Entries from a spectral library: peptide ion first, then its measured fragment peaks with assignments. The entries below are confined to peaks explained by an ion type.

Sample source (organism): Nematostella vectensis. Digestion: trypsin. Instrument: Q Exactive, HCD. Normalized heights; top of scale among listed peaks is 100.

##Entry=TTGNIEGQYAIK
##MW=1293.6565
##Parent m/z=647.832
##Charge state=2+
(101.071; 16) [immonium Q]
(102.055; 4) [immonium E]
(129.102; 100) [y1-H2O+]
(130.086; 49) [y1-NH3+]
(136.076; 64) [immonium Y]
(147.113; 38) [y1+]
(175.107; 30) [a2+]
(185.091; 12) [b2-H2O+]
(203.102; 38) [b2+]
(242.113; 14) [b3-H2O+]
(260.197; 13) [y2+]
(331.234; 7) [y3+]
(374.166; 12) [b4+]
(487.247; 8) [b5+]
(494.296; 4) [y4+]
(638.835; 4) [precursor-H2O++]
(639.337; 5) [precursor-H2O++ isotope]
(679.381; 29) [y6+]
(790.405; 8) [y7-H2O+]
(808.420; 44) [y7+]
(921.506; 16) [y8+]
(1092.566; 24) [y10+]
END
Confidence: 99%